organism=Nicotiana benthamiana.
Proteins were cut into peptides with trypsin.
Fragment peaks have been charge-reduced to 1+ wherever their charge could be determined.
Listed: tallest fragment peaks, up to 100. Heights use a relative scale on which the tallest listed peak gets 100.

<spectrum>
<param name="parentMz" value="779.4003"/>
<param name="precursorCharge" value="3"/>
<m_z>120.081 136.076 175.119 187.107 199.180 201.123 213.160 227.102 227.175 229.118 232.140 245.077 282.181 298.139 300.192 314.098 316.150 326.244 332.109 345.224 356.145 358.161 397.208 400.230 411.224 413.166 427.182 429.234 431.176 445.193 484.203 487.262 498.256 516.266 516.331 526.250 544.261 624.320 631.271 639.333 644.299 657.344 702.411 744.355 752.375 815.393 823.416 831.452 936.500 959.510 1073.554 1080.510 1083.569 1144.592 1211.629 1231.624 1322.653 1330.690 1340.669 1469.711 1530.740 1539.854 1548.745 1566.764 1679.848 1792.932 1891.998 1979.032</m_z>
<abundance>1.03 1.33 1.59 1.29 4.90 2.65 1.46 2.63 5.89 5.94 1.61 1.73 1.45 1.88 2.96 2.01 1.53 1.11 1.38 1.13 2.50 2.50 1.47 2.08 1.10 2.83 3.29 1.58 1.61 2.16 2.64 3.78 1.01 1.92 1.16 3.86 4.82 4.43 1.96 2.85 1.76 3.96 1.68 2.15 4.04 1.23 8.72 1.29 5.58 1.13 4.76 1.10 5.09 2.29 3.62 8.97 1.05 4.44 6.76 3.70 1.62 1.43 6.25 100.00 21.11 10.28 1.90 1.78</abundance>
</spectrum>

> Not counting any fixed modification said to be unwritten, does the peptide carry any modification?
None to report.

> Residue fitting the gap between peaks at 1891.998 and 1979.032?
A gap of 87.034 fits serine (S), residue mass 87.032.

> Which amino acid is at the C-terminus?
Arginine (R)

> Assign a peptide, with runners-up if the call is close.
LDESVLIPEEQFLAQHSGPAR
ID confidence: confident

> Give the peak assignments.
120.081 is immonium F; 175.119 is y1; 187.107 is internal SV; 199.180 is internal LI-CO; 201.123 is a2; 213.160 is internal VL; 227.102 is internal PE; 227.175 is internal LI; 229.118 is b2; 245.077 is internal DE; 282.181 is internal SVL-H2O; 298.139 is internal ESV-H2O; 300.192 is internal SVL; 314.098 is internal DES-H2O; 316.150 is internal ESV; 326.244 is internal VLI; 332.109 is internal DES; 356.145 is internal PEE; 358.161 is b3; 400.230 is y4; 427.182 is b4-H2O; 429.234 is internal ESVL; 431.176 is internal DESV; 445.193 is b4; 484.203 is internal PEEQ; 487.262 is y5; 516.266 is a5; 526.250 is b5-H2O; 544.261 is b5; 624.320 is y6; 631.271 is internal PEEQF; 639.333 is b6-H2O; 657.344 is b6; 744.355 is internal PEEQFL; 752.375 is y7; 823.416 is y8; 936.500 is y9; 1083.569 is y10; 1211.629 is y11; 1322.653 is y12-H2O; 1340.669 is y12; 1469.711 is y13; 1548.745 is y14-H2O; 1566.764 is y14; 1679.848 is y15; 1792.932 is y16; 1891.998 is y17; 1979.032 is y18

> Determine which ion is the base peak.
m/z 1566.764 is assigned as y14, that is, the last 14 residues (PEEQFLAQHSGPAR), charge 1+.

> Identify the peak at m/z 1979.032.
The ion at m/z 1979.032 is y18, corresponding to the last 18 residues (SVLIPEEQFLAQHSGPAR), charge 1+.

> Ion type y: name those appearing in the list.
y1, y4, y5, y6, y7, y8, y9, y10, y11, y12, y13, y14, y15, y16, y17 and y18.